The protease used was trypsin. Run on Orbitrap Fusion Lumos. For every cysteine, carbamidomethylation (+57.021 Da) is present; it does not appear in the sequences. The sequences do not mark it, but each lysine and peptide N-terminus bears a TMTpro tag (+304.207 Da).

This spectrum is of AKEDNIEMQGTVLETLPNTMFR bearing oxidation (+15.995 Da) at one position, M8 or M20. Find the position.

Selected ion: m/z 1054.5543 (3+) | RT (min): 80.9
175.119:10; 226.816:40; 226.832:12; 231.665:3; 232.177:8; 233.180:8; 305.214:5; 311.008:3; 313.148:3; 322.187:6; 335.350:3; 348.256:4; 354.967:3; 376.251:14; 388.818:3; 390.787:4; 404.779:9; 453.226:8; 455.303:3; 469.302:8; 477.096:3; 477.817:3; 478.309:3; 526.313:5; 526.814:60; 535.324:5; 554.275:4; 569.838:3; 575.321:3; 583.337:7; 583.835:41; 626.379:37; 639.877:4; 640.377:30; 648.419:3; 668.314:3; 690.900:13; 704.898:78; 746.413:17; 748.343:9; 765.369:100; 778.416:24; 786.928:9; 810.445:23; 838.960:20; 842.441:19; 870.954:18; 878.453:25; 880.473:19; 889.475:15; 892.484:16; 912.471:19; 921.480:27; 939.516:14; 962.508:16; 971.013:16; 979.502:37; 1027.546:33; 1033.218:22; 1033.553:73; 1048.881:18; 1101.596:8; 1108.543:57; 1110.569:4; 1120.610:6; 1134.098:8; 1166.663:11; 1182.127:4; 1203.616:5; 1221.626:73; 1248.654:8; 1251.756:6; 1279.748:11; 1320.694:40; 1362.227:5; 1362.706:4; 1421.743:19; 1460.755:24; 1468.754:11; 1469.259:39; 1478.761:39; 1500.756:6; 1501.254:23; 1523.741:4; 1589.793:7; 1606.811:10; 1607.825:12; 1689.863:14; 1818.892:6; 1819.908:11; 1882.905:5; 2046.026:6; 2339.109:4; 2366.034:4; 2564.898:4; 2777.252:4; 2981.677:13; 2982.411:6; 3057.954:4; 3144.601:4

AKEDNIEM(ox)QGTVLETLPNTMFR, with M8 as the site. With the modification on M8 there is a fit to y6 at 765.369, y9 at 1108.543 and y10 at 1221.626; with it on M20 there is not.

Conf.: 99%
Labelled peaks: y1 (175.119), tag ion (305.214), internal PNT (313.148), y2 (322.187), a1 (348.256), b1 (376.251), b2^2 (404.779), y3 (453.226), b3^2 (469.302), b4^2 (526.814), y4 (554.275), b5-17^2 (575.321), b5^2 (583.835), b6^2 (640.377), y5 (668.314), b7^2 (704.898), y6-17 (748.343), y6 (765.369), b8^2 (778.416), b9^2 (842.441), b10^2 (870.954), y7 (878.453), b11-18^2 (912.471), b11^2 (921.480), b12-17^2 (962.508), b12^2 (971.013), y8 (979.502), b13^2 (1027.546), parent-64^3 (1033.218), parent-64^3 isotope (1033.553), parent-17^3 (1048.881), y9 (1108.543), b5 (1166.663), y10-18 (1203.616), y10 (1221.626), a6 (1251.756), b6 (1279.748), y11 (1320.694), y12 (1421.743), y13-18 (1460.755), y13 (1478.761), y14-17 (1589.793), y14 (1606.811), y14 isotope (1607.825), y15-64 (1689.863), y16-64 (1818.892), y16-64 isotope (1819.908), y16 (1882.905), y18-64 (2046.026)